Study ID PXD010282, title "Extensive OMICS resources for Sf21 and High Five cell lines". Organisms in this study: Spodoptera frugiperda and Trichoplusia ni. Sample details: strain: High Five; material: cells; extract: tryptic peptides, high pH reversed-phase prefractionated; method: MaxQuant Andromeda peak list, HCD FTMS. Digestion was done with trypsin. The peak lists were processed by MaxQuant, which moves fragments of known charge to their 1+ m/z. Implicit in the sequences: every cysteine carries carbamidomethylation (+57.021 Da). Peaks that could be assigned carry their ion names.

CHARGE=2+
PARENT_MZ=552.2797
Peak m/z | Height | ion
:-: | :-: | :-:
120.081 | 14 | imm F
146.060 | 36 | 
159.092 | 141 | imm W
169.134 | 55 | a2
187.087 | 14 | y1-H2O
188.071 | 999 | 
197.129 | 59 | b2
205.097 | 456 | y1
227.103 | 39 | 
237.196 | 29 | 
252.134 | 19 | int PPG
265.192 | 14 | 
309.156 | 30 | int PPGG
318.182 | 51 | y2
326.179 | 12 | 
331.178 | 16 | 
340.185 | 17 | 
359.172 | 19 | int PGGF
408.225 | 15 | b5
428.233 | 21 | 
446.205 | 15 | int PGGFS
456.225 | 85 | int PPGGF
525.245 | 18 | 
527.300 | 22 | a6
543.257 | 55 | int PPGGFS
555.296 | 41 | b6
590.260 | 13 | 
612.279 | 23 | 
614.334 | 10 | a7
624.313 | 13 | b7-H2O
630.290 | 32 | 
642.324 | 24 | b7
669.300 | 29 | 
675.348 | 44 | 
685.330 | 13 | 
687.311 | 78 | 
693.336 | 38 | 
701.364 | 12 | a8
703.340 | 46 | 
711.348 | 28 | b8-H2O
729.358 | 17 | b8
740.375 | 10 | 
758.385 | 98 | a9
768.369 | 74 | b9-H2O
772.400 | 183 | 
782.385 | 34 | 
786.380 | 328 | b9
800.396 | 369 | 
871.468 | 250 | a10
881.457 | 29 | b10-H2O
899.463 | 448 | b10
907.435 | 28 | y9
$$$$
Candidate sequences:
1) VPPGGFSSGLW: 98%
Mods: none
Calculated monoisotopic mass: 1102.5447 Da
Precursor error: +0.1 ppm
Share of listed intensity explained: 54%
Backbone bonds with an ion: 7 of 10
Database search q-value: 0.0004